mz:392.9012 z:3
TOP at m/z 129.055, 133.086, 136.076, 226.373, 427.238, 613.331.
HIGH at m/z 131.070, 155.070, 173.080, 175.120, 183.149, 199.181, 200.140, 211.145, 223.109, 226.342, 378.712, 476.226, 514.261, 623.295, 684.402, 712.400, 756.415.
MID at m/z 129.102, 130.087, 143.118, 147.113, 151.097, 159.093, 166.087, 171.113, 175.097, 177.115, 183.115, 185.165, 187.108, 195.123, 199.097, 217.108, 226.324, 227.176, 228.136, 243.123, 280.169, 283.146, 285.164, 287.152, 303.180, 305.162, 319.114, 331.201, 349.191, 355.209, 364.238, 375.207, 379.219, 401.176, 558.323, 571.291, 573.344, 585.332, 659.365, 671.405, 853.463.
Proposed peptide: LPLPPSFHIR
Confidence in the match: 99%
Modifications: none; Elemental formula: C57H89N15O12; Mass error: +0.2 ppm; Matched intensity: 24%; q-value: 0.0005; Protein match: Uncharacterized protein C6orf132 (C6orf132, Q5T0Z8); Location: 338-347; Protein's organism: Homo sapiens; Measured neutral mass: 1175.682 Da
Labelled peaks: y1 = 175.120 | a2 = 183.149 | b2 = 211.145 | y7^3+ = 285.164 | y9^3+ = 355.209 | y6^2+ = 378.712 | y7^2+ = 427.238 | y5 = 659.365 | y6 = 756.415 | y7 = 853.463

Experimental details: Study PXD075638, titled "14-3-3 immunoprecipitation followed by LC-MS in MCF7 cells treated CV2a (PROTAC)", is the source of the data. Organism: Homo sapiens. Sample conditions: strain: MCF7; material: cells; extract: pan-14-3-3 immunoprecipitation. Proteins were digested with trypsin. Note that the data were acquired on Orbitrap Exploris 480 with HCD fragmentation.